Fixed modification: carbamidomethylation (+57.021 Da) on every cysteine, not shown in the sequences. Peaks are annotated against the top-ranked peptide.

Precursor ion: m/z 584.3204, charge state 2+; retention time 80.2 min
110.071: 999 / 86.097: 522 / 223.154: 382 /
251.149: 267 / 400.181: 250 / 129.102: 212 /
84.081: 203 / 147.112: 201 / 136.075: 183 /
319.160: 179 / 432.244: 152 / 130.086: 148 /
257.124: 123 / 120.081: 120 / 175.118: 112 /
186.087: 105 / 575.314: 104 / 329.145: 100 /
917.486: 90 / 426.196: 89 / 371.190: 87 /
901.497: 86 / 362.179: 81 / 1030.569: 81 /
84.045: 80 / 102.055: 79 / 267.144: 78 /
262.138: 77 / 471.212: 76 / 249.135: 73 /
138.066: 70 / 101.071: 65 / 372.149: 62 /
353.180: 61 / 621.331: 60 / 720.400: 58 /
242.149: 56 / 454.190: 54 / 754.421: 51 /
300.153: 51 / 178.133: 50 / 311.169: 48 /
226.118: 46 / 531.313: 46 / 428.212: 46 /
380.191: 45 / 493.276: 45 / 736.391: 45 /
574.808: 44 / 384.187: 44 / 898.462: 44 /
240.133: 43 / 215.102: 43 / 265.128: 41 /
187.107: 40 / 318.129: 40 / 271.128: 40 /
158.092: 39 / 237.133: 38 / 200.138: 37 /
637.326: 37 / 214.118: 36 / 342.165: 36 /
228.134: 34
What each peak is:
ion	m/z
Imm-H	110.071
Imm-L/I	86.097
a2	223.154
b2	251.149
y1-18	129.102
Imm-K-17	84.081
y1	147.112
y1-17	130.086
parent-18^2	575.314
internal VND	329.145
y8	917.486
b3-18	362.179
y9	1030.569
Imm-E-18	84.045
Imm-E	102.055
b3	380.191
b4	493.276
internal SV	187.107
internal VN	214.118
Sequences that fit:
* HLEISVNDLK (fairly confident, 95%)
Mods: none; Calculated mass: 1166.6295 Da; Error: -2.8 ppm; Bond coverage: 5 of 9; From protein: NALP-beta (Nlrp4d, Q66X24); Location: 773-782; Protein's organism: Mus musculus; Neutral mass: 1166.626 Da; Residues the ladder does not order: S5-L9

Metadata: Sample source (organism): Mus musculus. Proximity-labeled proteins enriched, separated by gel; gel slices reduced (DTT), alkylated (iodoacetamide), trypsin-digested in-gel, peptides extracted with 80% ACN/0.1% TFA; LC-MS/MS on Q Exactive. The sample: treatment: proximity labeling with Lamp1 bait. The enzyme used for digestion was trypsin. Fragmentation by HCD; spectra measured on Q Exactive.